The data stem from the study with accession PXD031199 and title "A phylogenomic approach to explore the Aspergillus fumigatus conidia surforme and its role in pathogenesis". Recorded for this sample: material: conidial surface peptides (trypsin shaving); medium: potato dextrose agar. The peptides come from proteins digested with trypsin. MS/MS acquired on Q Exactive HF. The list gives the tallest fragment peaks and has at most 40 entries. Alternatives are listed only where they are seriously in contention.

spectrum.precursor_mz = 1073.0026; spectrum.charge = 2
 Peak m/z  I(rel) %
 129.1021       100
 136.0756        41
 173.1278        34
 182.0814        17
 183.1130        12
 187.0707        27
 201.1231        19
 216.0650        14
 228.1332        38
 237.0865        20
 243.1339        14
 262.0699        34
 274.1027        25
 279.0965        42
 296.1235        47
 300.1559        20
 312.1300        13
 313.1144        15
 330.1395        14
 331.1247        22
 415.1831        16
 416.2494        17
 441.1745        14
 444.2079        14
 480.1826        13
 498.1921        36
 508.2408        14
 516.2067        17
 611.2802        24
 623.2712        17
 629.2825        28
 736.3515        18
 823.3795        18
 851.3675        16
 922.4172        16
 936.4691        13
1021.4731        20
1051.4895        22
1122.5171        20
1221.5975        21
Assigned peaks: 136.08: imm. Y, 173.13: a2+, 182.08: y1+, 183.11: b2-H2O+, 201.12: b2+, 228.13: int. AVG, 274.10: int. SGE, 279.10: y2-NH3+, 296.12: y2+, 300.16: int. LDA, 331.12: int. GSGE, 415.18: int. DLDA, 416.25: b4+, 508.24: int. KSYE, 823.38: b7+, 936.47: b8+, 1051.49: b9+, 1122.52: b10+, 1221.60: b11+
Assignment: SIKSYEDLDAVGGAGSGELNY (90%)
Molecular formula: C92H141N23O36
Theoretical neutral mass: 2143.9910 Da
Precursor mass error: -0.1 ppm
Intensity explained: 49%
Backbone bonds with an ion: 9 of 20
Neutral mass: 2143.991 Da